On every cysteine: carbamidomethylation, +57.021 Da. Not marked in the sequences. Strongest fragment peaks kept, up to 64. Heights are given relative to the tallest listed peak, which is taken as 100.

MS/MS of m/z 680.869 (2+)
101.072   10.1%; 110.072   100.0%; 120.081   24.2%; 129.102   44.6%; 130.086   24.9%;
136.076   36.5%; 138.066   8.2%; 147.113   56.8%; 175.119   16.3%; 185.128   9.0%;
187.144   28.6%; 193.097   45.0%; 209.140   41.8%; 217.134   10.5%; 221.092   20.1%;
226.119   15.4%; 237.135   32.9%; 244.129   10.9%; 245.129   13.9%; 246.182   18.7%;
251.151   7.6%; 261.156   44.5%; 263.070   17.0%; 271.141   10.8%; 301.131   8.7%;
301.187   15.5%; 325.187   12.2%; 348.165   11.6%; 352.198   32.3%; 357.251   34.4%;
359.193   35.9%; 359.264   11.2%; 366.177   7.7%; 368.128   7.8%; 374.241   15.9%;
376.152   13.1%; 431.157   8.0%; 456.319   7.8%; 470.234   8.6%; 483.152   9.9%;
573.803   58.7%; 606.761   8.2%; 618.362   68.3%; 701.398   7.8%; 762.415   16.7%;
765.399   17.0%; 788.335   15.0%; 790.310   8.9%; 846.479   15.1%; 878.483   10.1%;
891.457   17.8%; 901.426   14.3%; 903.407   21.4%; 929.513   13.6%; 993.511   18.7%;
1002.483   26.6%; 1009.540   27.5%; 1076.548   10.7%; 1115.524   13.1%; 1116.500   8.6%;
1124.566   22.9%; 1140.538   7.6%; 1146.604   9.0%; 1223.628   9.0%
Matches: {"TLHYDCIVLVK": "probable", "TLHYECVVLVK": "outside chance"}
The evidence is split between these peptides.
Modified residues: only the fixed ones | Molecular formula: C62H101N15O17S | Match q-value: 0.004 | Protein's organism: Gallus gallus | Neutral mass: 1359.723 Da | Order not shown by the fragments: T1-L2, D5-C6
Assignments (first sequence): Imm-H at 110.072 | y9 2+ at 573.803 | y1 at 147.113 | y1-H2O at 129.102 | Imm-Y at 136.076 | b3 at 352.198 | a2 at 187.144 | y8 at 1009.540 | b8 at 1002.483 | y1-NH3 at 130.086 | b7 at 903.407 | y2 at 246.182 | y7 at 846.479 | y3 at 359.264 | y9 at 1146.604 | b6 at 790.310
Probable second peptide in the scan: GYM[Oxidation]DLM[Oxidation]PFINK [z=2] - b2 at 221.092 | y2 at 261.156 | b3 at 368.128 | y3 at 374.241 | b4 at 483.152 | y5 at 618.362 | y6 at 765.399 | y7 at 878.483 | y8 at 993.511 | y9 at 1140.538

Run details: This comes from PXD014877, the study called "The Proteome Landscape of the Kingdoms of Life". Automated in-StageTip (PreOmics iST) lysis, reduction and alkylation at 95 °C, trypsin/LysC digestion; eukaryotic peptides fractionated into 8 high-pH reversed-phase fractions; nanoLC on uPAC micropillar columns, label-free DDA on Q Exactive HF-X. Conditions of this sample: organism: Gallus gallus; fraction: high-pH fraction 7. The proteins had been digested by trypsin. Precursors were fragmented using HCD.